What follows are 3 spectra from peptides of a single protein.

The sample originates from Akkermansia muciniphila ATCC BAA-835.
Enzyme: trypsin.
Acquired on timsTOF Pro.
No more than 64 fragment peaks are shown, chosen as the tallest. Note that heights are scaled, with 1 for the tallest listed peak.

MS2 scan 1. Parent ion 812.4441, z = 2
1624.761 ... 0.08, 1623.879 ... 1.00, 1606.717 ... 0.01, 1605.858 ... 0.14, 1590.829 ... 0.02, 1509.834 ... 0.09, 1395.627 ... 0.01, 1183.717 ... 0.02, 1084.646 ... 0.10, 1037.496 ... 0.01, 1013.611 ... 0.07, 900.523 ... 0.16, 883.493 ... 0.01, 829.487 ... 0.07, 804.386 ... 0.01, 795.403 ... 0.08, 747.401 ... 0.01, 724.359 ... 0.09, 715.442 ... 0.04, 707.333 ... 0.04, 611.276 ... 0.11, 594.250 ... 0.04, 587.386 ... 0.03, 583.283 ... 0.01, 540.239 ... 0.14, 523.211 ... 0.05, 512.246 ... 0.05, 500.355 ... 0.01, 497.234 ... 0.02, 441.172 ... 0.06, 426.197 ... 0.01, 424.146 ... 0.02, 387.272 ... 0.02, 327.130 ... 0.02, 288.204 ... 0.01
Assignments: 288.204 is y2 +LR, 387.272 is y3 +V, 500.355 is y4 +I, 587.386 is y5 +S, 715.442 is y6 +Q, 829.487 is y7 +N, 900.523 is y8 +A, 1013.611 is y9 +I, 1084.646 is y10 +A, 1183.717 is y11 +V, 1509.834 is y14 +PDN, 327.130 is b3 +NPD, 441.172 is b4 +N, 540.239 is b5 +V, 611.276 is b6 +A, 724.359 is b7 +I, 795.403 is b8 +A, 1037.496 is b10 +NQ, 883.493 is y8-NH3, 424.146 is b4-NH3, 523.211 is b5-NH3, 594.250 is b6-NH3, 707.333 is b7-NH3, 512.246 is a5, 583.283 is a6, 1623.879 is prec, 426.197 is PDNV internal, 497.234 is PDNVA internal
Sequence: NPDNVAIANQSIVLR
Confidence: 99%

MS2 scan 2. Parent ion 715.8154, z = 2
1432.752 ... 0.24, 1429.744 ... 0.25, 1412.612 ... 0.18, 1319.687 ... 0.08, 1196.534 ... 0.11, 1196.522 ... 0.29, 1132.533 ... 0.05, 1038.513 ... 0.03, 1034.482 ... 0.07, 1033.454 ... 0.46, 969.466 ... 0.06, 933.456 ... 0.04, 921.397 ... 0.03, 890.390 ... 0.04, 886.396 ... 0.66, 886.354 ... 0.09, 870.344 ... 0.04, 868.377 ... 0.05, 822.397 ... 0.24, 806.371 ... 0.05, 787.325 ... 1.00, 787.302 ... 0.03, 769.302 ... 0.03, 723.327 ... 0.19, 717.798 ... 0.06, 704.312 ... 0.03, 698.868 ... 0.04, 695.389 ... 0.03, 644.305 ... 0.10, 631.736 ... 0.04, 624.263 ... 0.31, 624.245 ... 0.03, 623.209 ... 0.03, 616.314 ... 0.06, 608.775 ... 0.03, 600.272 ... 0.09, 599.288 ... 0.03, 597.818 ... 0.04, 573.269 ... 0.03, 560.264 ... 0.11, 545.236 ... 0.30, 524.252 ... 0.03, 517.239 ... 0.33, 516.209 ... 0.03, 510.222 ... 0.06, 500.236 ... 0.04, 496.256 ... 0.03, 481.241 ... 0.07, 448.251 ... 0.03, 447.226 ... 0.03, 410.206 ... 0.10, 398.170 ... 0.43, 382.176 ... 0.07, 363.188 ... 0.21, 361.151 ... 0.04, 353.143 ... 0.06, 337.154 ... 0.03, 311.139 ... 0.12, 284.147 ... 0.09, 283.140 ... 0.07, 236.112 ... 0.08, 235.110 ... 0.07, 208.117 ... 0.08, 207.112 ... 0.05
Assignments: 363.188 is y3 +SEK, 510.222 is y4 +M[Oxidation], 624.263 is y5 +N, 787.325 is y6 +Y, 886.396 is y7 +V, 1033.454 is y8 +F, 517.239 is y8²⁺, 1196.534 is y9 +Y, 235.110 is b2 +YA, 398.170 is b3 +Y, 545.236 is b4 +F, 644.305 is b5 +V, 921.397 is b7 +YN, 560.264 is y5-CH4SO, 723.327 is y6-CH4SO, 822.397 is y7-CH4SO, 868.377 is y7-H2O, 969.466 is y8-CH4SO, 1132.533 is y9-CH4SO, 207.112 is a2, 616.314 is a5, 311.139 is YF internal, 382.176 is AYF internal, 410.206 is YFV internal, 481.241 is AYFV internal, 524.252 is FVYN internal, 573.269 is YFVY internal
Sequence: YAYFVYNM[Oxidation]SEK
Confidence: 99%

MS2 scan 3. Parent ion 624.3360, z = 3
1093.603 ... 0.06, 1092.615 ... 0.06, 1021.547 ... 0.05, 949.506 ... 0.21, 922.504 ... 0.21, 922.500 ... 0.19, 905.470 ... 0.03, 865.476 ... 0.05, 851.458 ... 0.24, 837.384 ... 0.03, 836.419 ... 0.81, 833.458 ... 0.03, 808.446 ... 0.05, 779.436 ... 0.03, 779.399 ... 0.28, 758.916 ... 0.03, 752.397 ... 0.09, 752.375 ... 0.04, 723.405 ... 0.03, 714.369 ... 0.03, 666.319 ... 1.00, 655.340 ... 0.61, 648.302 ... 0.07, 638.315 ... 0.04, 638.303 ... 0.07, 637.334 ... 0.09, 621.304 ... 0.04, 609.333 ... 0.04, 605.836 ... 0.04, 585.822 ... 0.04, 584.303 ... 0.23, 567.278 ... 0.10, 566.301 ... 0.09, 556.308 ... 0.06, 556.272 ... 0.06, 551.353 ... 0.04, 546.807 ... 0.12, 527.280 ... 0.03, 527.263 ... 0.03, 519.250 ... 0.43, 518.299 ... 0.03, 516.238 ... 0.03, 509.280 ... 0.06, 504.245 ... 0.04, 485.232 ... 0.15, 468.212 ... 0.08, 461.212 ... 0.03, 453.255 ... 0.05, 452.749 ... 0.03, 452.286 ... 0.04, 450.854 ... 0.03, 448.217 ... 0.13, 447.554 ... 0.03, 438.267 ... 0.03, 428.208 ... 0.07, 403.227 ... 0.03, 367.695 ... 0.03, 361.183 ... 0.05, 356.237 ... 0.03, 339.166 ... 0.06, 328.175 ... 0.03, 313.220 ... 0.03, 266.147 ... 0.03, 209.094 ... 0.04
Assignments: 361.183 is y3 +GER, 448.217 is y4 +S, 519.250 is y5 +A, 666.319 is y6 +F, 779.399 is y7 +I, 836.419 is y8 +G, 949.506 is y9 +L, 485.232 is b4, 584.303 is b5 +V, 655.340 is b6 +A, 752.397 is b7 +P, 851.458 is b8 +V, 922.500 is b9 +A, 1092.615 is b11 +LG, 648.302 is y6-H2O, 339.166 is b3-NH3, 468.212 is b4-NH3, 566.301 is b5-H2O, 567.278 is b5-NH3, 637.334 is b6-H2O, 638.315 is b6-NH3, 833.458 is b8-H2O, 905.470 is b9-NH3, 556.308 is a5, 438.267 is PVALG internal, 551.353 is PVALGI internal
Sequence: QVQEVAPVALGIFASGER
Confidence: 99%

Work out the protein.
Uncharacterized protein (Amuc_0476, B2UNU4).

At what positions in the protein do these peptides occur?
QVQEVAPVALGIFASGER (159-176), YAYFVYNMSEK (258-268), NPDNVAIANQSIVLR (269-283).

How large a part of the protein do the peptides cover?
They account for 44 of the protein's 304 residues (14%).